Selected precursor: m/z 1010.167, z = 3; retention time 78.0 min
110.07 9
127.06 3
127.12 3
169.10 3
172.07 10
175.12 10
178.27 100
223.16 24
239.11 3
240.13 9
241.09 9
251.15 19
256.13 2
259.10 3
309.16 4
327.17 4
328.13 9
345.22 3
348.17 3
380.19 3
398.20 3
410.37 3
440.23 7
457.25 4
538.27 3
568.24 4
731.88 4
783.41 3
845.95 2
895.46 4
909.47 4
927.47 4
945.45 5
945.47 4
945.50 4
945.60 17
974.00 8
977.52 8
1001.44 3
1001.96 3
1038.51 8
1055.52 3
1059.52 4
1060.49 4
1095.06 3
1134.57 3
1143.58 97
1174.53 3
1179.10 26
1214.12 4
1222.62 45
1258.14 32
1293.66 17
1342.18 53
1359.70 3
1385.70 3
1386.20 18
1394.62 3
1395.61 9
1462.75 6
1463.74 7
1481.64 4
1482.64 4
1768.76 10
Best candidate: NGSSPAASAPIEEQARPPAAAGAGSPTQPGQR
Confidence: 99%
PTMs: none | Chemical formula: C125H202N42O46 | Matched intensity: 59% | Cleavages seen: 18 of 31 | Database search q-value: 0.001 | From protein: Hypothetical conserved protein (RHE_CH03022, Q2K5U7) | Protein positions: 101-132 | Taxon: Rhizobium etli | Observed mass: 3027.479 Da | Residues the ladder does not order: N1-G2, Q14-R16, P17-A21, G22-A23, G24-S25, P26-Q28, P29-Q31
Identified fragments: 1143.58 -> y23++, 1342.18 -> y28++, 1222.62 -> y25++, 1258.14 -> y26++, 1179.10 -> y24++, 1293.66 -> y27++, 172.07 -> b2, 175.12 -> y1, 328.13 -> b4-H2O, 241.09 -> b3-H2O, 240.13 -> int(PAA), 974.00 -> y20++, 1038.51 -> y21++, 440.23 -> y4-NH3, 1463.74 -> y16 isotope, 1462.75 -> y16, 731.88 -> y16++, 909.47 -> y19++, 568.24 -> b7-NH3, 327.17 -> int(PTQ), 457.25 -> y4, 309.16 -> int(PTQ-H2O), 927.47 -> y9, 1134.57 -> y23-H2O++, 259.10 -> b3, 783.41 -> y7, 1385.70 -> y29++, 1055.52 -> y11, 169.10 -> int(PA), 1095.06 -> y22++, 398.20 -> int(PAASA), 256.13 -> int(SPA)

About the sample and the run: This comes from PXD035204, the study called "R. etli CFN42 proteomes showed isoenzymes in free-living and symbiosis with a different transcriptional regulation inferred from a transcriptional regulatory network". The specimen is from Rhizobium etli CFN 42. The sample: strain: CFN42; material: free-living cells; setting: free-living culture; time: 6 h growth; medium: minimal medium with ammonium chloride and succinate. Digested with trypsin. MS instrument: LTQ | fragmentation: HCD.